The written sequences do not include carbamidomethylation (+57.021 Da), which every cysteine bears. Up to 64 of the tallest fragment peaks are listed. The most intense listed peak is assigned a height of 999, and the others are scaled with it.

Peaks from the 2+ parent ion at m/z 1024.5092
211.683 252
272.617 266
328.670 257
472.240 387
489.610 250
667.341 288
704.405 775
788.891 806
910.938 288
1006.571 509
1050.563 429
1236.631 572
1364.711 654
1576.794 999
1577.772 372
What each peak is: b4 at 472.240, y6 at 704.405, y14++ at 788.891, y16++ at 910.938, y9 at 1050.563, y11 at 1236.631, y12 at 1364.711, y14 at 1576.794
Rank 1: VKEDPDQGESMKPLTFAR (prob. 90%)
PTMs: none
Elemental formula: C88H142N24O30S
Monoisotopic mass: 2047.0044 Da
Precursor mass error: -0.3 ppm
Matched intensity: 69%
Source protein: Glycosyltransferase 8 domain-containing protein 1 (GLT8D1, Q68CQ7)
Observed mass: 2047.004 Da
Stretches of unproven order: V1-K2, E3-D4, P5-D6, G8-E9, S10-K12, P13-R18

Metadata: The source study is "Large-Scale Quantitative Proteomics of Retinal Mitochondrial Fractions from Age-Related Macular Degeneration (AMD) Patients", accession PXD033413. Sample species: Homo sapiens. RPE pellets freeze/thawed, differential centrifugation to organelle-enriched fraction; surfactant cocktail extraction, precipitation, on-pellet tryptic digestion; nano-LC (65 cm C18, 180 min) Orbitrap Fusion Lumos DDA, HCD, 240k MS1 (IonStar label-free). Recorded for this sample: material: retinal pigment epithelium, organelle-enriched fraction; clinical group: early AMD (Minnesota Grading System stage 2). For digestion, trypsin was used. Instrument used: Orbitrap Fusion Lumos.